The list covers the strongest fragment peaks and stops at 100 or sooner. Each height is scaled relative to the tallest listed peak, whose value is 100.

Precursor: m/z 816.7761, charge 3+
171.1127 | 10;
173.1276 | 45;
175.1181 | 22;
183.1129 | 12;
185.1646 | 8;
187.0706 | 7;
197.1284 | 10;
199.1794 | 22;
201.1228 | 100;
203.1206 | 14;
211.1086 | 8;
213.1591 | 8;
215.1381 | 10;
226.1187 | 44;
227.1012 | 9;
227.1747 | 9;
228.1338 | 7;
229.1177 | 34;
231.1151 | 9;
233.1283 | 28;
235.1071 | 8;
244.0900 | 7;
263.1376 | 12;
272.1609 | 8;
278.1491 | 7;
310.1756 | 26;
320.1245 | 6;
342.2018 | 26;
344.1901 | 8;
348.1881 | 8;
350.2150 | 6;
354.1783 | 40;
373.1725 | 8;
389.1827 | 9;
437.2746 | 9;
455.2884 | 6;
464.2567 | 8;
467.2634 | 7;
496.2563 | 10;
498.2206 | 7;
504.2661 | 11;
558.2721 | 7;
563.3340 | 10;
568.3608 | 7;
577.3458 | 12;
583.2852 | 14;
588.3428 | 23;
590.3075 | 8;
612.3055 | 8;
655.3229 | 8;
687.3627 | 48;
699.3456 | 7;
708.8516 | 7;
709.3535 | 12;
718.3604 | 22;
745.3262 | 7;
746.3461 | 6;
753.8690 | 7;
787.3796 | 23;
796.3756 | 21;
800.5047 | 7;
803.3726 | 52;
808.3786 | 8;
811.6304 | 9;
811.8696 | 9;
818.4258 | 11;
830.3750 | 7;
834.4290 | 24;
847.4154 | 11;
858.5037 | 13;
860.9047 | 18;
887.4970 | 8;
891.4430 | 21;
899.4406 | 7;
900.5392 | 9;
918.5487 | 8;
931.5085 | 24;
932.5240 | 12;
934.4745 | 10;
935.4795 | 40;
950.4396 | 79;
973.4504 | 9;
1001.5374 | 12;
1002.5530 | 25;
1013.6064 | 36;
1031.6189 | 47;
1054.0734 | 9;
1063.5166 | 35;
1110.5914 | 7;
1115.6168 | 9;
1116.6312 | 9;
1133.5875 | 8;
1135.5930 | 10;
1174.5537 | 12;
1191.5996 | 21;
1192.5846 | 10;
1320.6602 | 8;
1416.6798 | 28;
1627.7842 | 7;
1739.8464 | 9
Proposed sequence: EVLLLVHNLPQQLFGYSWYK isolated at M+1 [90%]
Molecular formula: C119H175N27O29 | Intensity explained: 40% | Bond coverage: 14 of 19 | Precursor neutral mass: 2447.306 Da (M+1 peak)
Fragment matches:
  310.1756 y2+
  496.2563 y3+
  583.2852 y4+
  746.3461 y5+
  803.3726 y6+
  950.4396 y7+
  1063.5166 y8+
  1191.5996 y9+
  1416.6798 y11+
  708.8516 y11++
  229.1177 b2+
  342.2018 b3+
  455.2884 b4+
  568.3608 b5+
  918.5487 b8+
  1031.6189 b9+
  1174.5537 y9-NH3+
  211.1086 b2-H2O+
  437.2746 b4-H2O+
  900.5392 b8-H2O+
  1013.6064 b9-H2O+
  201.1228 a2+
  350.2150 int LVH
  354.1783 int PQQ
  467.2634 int LPQQ
  709.3535 y11++ 13C

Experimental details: Sample source (organism): Homo sapiens. Recorded for this sample: material: colon mucosal biopsy (sigmoid colon); clinical group: healthy; treatment: RNAlater; time: 0 min before stabilization; method: label-free nanoLC-MS/MS, Q Exactive Plus, positive HCD. The proteins underwent trypsin digestion. Fragmented by HCD.